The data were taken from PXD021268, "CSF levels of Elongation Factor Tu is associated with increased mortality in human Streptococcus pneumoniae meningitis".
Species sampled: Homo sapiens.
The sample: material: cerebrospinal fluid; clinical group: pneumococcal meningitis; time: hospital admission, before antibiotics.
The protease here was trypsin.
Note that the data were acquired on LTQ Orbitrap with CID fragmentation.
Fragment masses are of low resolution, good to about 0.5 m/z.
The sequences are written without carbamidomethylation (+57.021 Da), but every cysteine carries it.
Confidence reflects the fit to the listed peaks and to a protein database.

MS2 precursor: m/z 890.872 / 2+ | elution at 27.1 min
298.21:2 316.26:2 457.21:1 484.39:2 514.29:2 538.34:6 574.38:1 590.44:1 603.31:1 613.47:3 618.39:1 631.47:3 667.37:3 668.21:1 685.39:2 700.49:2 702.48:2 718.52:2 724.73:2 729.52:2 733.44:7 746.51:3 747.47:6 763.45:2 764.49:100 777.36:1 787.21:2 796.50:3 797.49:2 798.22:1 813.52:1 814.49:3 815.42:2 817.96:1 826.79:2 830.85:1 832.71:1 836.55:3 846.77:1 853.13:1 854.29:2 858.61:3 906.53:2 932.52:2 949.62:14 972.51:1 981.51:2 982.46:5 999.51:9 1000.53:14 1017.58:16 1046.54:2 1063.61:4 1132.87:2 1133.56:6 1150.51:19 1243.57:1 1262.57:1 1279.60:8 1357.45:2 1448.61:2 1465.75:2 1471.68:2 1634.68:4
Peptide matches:
- SVEWESNGQPENNYK	firm, 99%
Monoisotopic mass: 1779.7700 Da
Matched intensity: 75%
Protein: Immunoglobulin heavy constant gamma 2 (IGHG2, P01859)
Protein positions: 257-271
Organism: Homo sapiens
Precursor neutral mass: 1779.729 Da
Cleavage: one end was not made by the enzyme
Order not fixed by the main ion series: S1-E3, G8-Q9, N12-Y14
Fragment annotation:
  538.34 y4
  613.47 b5-H2O
  631.47 b5
  667.37 y5
  668.21 y5+i
  733.44 y12^2
  746.51 y6-H2O
  747.47 y6-NH3
  764.49 y6
  814.49 b7-H2O
  932.52 y8-NH3
  949.62 y8
  999.51 b9-H2O
  1000.53 b9-NH3
  1017.58 b9
  1063.61 y9
  1133.56 y10-NH3
  1150.51 y10
  1279.60 y11
  1634.68 b14